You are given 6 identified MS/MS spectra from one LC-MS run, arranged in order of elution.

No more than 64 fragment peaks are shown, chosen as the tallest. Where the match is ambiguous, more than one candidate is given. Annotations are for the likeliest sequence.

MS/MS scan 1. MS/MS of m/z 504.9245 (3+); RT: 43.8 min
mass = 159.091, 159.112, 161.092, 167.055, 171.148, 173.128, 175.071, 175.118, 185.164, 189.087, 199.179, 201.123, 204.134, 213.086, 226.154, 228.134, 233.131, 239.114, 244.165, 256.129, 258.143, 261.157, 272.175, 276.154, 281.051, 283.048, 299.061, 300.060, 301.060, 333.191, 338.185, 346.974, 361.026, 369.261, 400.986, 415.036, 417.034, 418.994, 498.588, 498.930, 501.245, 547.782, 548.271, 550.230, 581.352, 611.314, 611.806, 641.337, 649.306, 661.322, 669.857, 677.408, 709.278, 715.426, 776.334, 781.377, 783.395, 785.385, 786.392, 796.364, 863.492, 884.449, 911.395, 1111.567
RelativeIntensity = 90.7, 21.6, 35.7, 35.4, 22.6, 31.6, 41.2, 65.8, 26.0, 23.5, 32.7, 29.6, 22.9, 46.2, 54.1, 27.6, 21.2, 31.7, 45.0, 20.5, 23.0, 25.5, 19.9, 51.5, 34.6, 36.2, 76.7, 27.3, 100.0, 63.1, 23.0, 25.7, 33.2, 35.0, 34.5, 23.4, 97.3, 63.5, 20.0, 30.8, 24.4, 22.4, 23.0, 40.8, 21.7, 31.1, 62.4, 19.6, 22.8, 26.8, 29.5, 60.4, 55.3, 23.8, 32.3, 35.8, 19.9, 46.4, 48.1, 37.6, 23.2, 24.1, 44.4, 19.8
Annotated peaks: b2 = 175.071, b3-H2O = 256.129, y2-H2O = 258.143, y2 = 276.154, prec-H2O^3 = 498.930, y9-NH3^2 = 547.782, b6-H2O = 611.314, y10-NH3^2 = 611.806, y11^2 = 669.857, y6 = 783.395, y7 = 884.449, y9 = 1111.567
Likeliest peptide: SSVQQVTHQLEEK - good, 90%
Precursor mass error: -4.2 ppm; Cleavages seen: 5 of 12; Precursor neutral mass: 1511.752 Da

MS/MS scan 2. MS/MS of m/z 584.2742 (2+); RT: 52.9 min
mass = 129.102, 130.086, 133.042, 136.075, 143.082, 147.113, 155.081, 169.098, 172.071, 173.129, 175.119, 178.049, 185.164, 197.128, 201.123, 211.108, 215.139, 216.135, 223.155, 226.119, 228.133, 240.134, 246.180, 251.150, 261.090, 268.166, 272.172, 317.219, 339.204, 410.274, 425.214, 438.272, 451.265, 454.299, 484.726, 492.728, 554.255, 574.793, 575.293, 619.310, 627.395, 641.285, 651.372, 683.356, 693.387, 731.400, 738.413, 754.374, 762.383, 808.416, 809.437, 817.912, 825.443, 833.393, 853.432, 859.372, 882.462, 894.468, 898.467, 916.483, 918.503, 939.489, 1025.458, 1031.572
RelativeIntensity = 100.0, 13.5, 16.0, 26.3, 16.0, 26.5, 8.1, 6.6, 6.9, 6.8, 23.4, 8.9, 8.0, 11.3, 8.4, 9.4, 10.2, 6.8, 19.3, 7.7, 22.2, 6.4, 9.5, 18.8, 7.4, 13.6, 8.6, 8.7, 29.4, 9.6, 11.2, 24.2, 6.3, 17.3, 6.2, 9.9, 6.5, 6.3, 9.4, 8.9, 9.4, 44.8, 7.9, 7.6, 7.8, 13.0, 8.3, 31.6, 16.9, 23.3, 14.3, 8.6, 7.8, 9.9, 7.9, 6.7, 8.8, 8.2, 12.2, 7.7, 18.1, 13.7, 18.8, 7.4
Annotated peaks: y1-H2O = 129.102, y1-NH3 = 130.086, C(cam) immonium = 133.042, b2 = 143.082, y1 = 147.113, y2 = 246.180, y8^2 = 484.726, y6 = 693.387, y7 = 808.416, y9 = 1025.458
Likeliest peptide: AAGC[Carbamidomethyl]DFSNVVK - good, 90%
Precursor mass error: -4.4 ppm; Cleavages seen: 6 of 10; Precursor neutral mass: 1166.534 Da

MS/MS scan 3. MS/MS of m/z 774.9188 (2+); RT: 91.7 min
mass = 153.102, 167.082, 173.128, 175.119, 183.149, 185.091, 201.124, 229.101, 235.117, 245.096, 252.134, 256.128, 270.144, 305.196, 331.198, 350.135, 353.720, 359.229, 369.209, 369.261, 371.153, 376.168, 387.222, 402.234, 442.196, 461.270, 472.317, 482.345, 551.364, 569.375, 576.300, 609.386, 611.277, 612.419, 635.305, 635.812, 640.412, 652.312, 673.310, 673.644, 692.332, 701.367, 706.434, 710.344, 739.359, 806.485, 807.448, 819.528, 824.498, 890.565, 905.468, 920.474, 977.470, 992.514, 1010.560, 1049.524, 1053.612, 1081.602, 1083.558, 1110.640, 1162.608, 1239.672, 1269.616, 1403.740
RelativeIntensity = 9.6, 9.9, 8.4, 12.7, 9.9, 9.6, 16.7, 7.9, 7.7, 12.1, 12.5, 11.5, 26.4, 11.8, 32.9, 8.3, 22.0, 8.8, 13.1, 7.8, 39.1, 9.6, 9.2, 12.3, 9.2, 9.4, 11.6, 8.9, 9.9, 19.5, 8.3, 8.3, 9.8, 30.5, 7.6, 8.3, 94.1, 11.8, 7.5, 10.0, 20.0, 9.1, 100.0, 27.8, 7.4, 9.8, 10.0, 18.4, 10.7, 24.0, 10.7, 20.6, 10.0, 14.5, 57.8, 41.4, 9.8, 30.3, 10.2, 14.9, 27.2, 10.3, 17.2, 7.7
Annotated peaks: a2 = 173.128, b2 = 201.124, b3-H2O = 270.144, y3 = 331.198, a4 = 359.229, b4-H2O = 369.209, b4 = 387.222, y4 = 402.234, b10 = 905.468, y10 = 992.514, y11 = 1049.524, y12 = 1162.608
Likeliest peptide: LSSVLGSGFGELAPSK - good, 90%
Precursor mass error: +2.3 ppm; Cleavages seen: 7 of 15; Precursor neutral mass: 1547.823 Da

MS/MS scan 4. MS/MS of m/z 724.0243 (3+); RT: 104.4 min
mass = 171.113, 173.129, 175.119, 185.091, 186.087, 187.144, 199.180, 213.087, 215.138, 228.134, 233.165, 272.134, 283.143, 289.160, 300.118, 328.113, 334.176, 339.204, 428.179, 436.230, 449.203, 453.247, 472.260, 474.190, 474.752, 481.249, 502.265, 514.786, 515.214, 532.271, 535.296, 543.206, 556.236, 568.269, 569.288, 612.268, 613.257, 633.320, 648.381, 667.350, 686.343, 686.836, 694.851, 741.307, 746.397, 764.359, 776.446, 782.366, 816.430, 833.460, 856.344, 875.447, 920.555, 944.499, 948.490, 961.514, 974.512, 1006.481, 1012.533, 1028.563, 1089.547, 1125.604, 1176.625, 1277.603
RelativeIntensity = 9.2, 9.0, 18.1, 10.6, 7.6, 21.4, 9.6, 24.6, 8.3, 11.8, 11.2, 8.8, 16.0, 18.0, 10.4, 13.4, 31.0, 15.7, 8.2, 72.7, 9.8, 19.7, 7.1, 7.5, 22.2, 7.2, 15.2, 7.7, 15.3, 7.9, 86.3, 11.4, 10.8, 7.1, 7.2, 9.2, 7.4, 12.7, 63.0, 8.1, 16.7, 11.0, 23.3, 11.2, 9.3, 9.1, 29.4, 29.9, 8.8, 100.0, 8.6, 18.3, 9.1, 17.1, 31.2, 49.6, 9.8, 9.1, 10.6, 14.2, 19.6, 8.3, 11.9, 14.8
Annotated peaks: b2 = 171.113, y1 = 175.119, int DP-CO = 185.091, int QG = 186.087, int DP = 213.087, y2-NH3 = 272.134, y2 = 289.160, int PDS = 300.118, int DPD = 328.113, b3 = 334.176, int PDSQ = 428.179, y3 = 436.230, int FSVD = 449.203, a4 = 453.247, b4 = 481.249, y4 = 535.296, int PDSQQ = 556.236, b5 = 568.269, int PDSQQG = 613.257, y5 = 648.381, b6 = 667.350, y12-NH3^2 = 686.343, y12^2 = 694.851, b7-H2O = 764.359, y6 = 776.446, b7 = 782.366, y7-NH3 = 816.430, y7 = 833.460, y8-NH3 = 944.499, y8 = 961.514, y10 = 1176.625
Likeliest peptide: LGYFSVDPDSQQGQLVFNR - firm, 99%
Precursor mass error: +0.9 ppm; Cleavages seen: 15 of 18; Precursor neutral mass: 2169.051 Da

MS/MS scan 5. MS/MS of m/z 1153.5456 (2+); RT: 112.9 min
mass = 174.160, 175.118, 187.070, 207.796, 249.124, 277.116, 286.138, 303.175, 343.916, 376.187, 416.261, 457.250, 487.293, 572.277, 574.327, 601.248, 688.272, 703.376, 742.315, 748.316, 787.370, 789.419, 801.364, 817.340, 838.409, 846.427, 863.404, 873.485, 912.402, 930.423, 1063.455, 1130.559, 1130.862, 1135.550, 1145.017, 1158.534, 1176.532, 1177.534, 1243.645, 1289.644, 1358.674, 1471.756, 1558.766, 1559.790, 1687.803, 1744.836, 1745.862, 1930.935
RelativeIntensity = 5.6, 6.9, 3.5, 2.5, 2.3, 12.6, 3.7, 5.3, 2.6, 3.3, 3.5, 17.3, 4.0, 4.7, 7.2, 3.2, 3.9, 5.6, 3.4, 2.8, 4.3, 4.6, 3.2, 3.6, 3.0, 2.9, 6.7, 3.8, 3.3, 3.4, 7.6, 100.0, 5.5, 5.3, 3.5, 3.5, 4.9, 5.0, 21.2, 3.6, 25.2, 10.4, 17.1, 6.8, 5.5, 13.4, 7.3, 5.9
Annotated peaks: y1 = 175.118, int GE = 187.070, a2 = 249.124, b2 = 277.116, int EVG = 286.138, y2 = 303.175, b3 = 376.187, y3 = 416.261, y4 = 487.293, y5 = 574.327, y6 = 703.376, b7 = 748.316, b8-H2O = 817.340, y8 = 873.485, b9-H2O = 930.423, b10 = 1063.455, y10 = 1130.559, prec-NH3^2 = 1145.017, b11-H2O = 1158.534, b11 = 1176.532, b11 M+1 = 1177.534, y11 = 1243.645, y12 = 1358.674, y13 = 1471.756, y14 = 1558.766, y15 = 1687.803, y16 = 1744.836, y18 = 1930.935
Likeliest peptide: FEVGEGESLDLPC[Carbamidomethyl]GLESAIQR - firm, 99%
Precursor mass error: -5.6 ppm; Cleavages seen: 16 of 20; Precursor neutral mass: 2305.077 Da

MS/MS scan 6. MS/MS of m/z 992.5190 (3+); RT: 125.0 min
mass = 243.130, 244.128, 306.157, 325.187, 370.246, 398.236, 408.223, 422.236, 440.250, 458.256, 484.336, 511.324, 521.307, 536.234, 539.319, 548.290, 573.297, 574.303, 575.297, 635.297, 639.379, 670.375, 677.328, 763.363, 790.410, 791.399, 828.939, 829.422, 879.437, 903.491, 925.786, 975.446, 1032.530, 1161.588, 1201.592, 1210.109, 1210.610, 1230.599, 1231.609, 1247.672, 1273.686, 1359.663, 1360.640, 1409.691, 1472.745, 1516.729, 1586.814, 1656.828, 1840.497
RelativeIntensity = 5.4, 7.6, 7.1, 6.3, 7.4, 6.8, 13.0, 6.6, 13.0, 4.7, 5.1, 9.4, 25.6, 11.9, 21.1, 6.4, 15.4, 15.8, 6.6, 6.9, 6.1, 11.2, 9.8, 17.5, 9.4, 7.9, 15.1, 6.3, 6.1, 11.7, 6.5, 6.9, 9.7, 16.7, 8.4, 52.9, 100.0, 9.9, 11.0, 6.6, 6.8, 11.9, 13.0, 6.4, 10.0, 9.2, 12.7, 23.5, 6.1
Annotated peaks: b3 = 244.128, y2 = 306.157, int VQP = 325.187, b5-H2O = 440.250, b5 = 458.256, int PPPED = 536.234, b6-H2O = 539.319, y4 = 548.290, y5 = 677.328, y6 = 790.410, y14^2 = 828.939, y7 = 903.491, y8 = 1032.530, y20^2 = 1161.588, y21-NH3^2 = 1201.592, y21^2 = 1210.109, y21^2 M+1 = 1210.610, y10 = 1273.686
Likeliest peptide: AATLTVPPPEDVQPSAQQLELLELEMR - good, 90%
Precursor mass error: +1.0 ppm; Cleavages seen: 12 of 26; Precursor neutral mass: 2974.535 Da

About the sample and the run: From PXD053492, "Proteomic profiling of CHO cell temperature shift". This one is from Cricetulus griseus. Sample details: strain: CHO-K1 (monoclonal antibody producing); material: cells; medium: SFM-II; treatment: temperature shift to 31 °C. The proteins were cleaved with trypsin. Run on Orbitrap Eclipse, fragmented with HCD.